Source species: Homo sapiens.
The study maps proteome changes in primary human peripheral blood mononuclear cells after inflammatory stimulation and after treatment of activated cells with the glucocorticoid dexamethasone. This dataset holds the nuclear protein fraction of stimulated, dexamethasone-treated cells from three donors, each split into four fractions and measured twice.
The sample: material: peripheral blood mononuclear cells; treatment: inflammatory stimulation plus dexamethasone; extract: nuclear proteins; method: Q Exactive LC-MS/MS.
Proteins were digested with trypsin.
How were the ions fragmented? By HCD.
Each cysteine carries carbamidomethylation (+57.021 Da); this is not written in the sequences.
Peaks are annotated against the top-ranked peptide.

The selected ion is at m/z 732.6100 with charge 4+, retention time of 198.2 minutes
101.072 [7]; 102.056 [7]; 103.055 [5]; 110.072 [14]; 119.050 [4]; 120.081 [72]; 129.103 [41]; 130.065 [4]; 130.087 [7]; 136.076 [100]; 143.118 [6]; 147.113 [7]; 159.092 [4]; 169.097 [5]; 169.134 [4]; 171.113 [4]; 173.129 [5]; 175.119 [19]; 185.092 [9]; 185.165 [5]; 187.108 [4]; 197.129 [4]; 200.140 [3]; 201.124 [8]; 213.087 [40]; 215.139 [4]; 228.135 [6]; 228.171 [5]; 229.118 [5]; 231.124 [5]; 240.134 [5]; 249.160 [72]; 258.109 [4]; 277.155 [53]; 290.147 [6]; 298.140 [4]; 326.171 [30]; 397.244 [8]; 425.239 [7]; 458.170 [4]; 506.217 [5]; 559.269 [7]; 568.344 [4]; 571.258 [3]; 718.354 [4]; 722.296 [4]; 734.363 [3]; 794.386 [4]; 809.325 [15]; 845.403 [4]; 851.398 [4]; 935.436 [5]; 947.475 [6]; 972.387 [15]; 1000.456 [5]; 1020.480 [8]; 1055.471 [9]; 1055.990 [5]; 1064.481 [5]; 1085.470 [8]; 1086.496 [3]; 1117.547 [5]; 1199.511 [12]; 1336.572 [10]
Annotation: 175.119 y_1; 290.147 y_2; 506.217 y_4; 722.296 y_6; 809.325 y_7; 972.387 y_8; 1085.470 y_9; 1199.511 y_10; 1336.572 y_11; 935.436 y_15++; 277.155 b_2; 845.403 y_14-NH3++; 1055.471 y_17-NH3++; 249.160 a_2; 169.134 internal VP-CO; 185.092 internal PD-CO; 197.129 internal VP; 200.140 internal VQ-CO; 201.124 internal DL-CO; 213.087 internal PD; 228.135 internal VQ; 229.118 internal DL; 258.109 internal QE; 326.171 internal PDL; 425.239 internal LVPD; 101.072 immonium Q; 102.056 immonium E; 110.072 immonium H; 136.076 immonium Y
Peptide candidates: {"YLVPDLVQEYIEKHNLYSSESEDR isolated at M+1": "90%"}
Mods: none | Calculated mass: 2925.4032 Da | Bond coverage: 11 of 23 | From protein: Nicotinamide/nicotinic acid mononucleotide adenylyltransferase 1 (NMNAT1, Q9HAN9) | Location: 238-261 | Neutral mass: 2926.411 Da (M+1 peak) | Order not fixed by the main ion series: Y1-L2, V3-E9, Y10-K13, S19-E20, S21-E22